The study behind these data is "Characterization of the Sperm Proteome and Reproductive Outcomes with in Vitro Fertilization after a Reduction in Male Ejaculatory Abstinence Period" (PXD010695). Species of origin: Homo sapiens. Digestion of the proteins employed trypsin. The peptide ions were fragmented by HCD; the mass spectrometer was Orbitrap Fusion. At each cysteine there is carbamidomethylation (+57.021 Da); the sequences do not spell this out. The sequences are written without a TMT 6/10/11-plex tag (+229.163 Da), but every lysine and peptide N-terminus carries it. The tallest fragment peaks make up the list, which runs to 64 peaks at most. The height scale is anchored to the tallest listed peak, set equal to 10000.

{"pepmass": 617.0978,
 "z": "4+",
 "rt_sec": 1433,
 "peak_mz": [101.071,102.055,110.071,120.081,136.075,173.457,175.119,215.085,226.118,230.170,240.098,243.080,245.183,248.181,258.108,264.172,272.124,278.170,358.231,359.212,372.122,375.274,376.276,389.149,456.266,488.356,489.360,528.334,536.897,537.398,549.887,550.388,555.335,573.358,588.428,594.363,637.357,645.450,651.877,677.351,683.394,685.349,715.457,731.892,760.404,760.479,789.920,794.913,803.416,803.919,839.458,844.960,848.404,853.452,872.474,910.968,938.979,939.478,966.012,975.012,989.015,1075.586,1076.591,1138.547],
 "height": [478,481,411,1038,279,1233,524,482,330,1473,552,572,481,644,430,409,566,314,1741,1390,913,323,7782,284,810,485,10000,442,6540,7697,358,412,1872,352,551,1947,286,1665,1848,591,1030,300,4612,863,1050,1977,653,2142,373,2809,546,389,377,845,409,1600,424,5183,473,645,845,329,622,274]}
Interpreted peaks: 101.071 -> Imm-Q, 102.055 -> Imm-E, 120.081 -> Imm-F, 230.170 -> tag ion, 245.183 -> y2 2+, 272.124 -> int(VDG), 359.212 -> b1, 376.276 -> y1, 456.266 -> b2, 489.360 -> y2, 555.335 -> b3, 588.428 -> y3, 594.363 -> b6 2+, 645.450 -> y4, 651.877 -> b7 2+, 683.394 -> b4, 731.892 -> b8 2+, 760.404 -> b9 2+, 760.479 -> y5, 794.913 -> b10-H2O 2+, 803.919 -> b10 2+, 853.452 -> b11 2+, 910.968 -> b12 2+, 939.478 -> b13 2+, 989.015 -> b14 2+
Candidate peptides: {"EPVQFKDCGSVDGVIK": "99%"}
Monoisotopic mass: 2464.3604 Da; Cleavages seen: 14 of 15; Protein: NPC intracellular cholesterol transporter 2 (NPC2, P61916); Position in protein: 20-35; Protein's organism: Homo sapiens; Measured neutral mass: 2464.362 Da; Residues whose order the peaks leave open: F5-K6